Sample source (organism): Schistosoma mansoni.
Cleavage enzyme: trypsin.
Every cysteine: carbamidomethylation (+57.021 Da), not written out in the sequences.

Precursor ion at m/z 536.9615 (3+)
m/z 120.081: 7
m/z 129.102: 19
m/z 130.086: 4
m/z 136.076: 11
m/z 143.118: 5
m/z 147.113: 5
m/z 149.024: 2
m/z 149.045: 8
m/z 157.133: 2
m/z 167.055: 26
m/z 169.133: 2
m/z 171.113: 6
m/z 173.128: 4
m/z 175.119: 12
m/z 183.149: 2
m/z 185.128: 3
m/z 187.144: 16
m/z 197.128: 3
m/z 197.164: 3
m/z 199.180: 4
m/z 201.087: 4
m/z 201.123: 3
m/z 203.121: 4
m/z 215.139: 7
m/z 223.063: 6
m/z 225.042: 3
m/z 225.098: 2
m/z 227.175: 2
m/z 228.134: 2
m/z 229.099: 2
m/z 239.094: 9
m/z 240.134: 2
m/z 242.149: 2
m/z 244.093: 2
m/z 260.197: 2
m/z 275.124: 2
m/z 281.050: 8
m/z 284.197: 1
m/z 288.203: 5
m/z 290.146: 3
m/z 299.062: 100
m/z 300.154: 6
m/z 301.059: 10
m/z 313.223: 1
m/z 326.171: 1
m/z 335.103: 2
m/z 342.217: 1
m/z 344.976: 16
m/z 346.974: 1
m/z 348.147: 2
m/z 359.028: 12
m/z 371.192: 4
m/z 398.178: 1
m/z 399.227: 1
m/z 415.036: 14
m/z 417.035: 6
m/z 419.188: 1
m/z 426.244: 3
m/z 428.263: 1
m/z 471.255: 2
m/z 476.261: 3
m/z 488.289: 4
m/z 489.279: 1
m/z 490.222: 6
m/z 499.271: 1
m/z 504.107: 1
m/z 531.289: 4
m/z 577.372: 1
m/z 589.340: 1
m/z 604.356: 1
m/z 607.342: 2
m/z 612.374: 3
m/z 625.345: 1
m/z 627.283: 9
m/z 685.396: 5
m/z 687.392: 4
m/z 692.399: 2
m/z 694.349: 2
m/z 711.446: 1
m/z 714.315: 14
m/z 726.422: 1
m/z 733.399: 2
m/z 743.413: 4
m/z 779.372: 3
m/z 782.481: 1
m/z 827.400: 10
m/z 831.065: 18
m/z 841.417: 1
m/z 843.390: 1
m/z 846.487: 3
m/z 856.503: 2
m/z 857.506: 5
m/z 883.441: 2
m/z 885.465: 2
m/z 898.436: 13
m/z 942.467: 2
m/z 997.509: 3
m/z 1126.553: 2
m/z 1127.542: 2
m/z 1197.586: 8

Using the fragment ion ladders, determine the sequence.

For the precursor at m/z 536.9615 in charge state 3+, the neutral mass is 1607.863 Da.

Here is the y series, read from the C-terminus and starting from water plus a proton (19.018):
y1 175.119: +156.101 = R
y2 290.146: +115.027 = D
y3 419.188: +129.042 = E
y4 490.222: +71.034 = A
y5 627.283: +137.061 = H
y6 714.315: +87.032 = S
y7 827.400: +113.085 = L/I
y8 898.436: +71.036 = A
y9 997.509: +99.073 = V
y10 1126.553: +129.044 = E
y11 1197.586: +71.033 = A
Delta mass, final y ion to intact peptide (MH+): 411.28 = a gap of unknown composition

b series, reading in from the N-terminus, initial value a proton (1.007):
b? 313.223: +312.216 = possibly R + R
b? 612.374: +299.151 = a gap that may be L/I + W (this step gives no order)
b? 711.446: +99.072 = V
b? 782.481: +71.035 = A

b 313.223 plus y 1197.586 differs from the neutral mass plus two protons by 99.07 = V

So far the sequence reads {312.216}VAEVALSHAEDR, with masses in place of the unread parts. Read L as L or I.

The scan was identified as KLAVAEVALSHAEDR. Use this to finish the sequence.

- KLA: calculated 312.216, observed 312.216
Total: 1607.863 Da calculated, 1607.863 Da from the precursor.

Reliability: 0.99
Peak annotations: y1 175.119; y2 290.146; y3 419.188; y4 490.222; y5 627.283; y6 714.315; y7 827.400; y8 898.436; y9 997.509; y10 1126.553; y11 1197.586; b3 313.223; b6 612.374; b7 711.446; b8 782.481; parent-NH3^3 531.289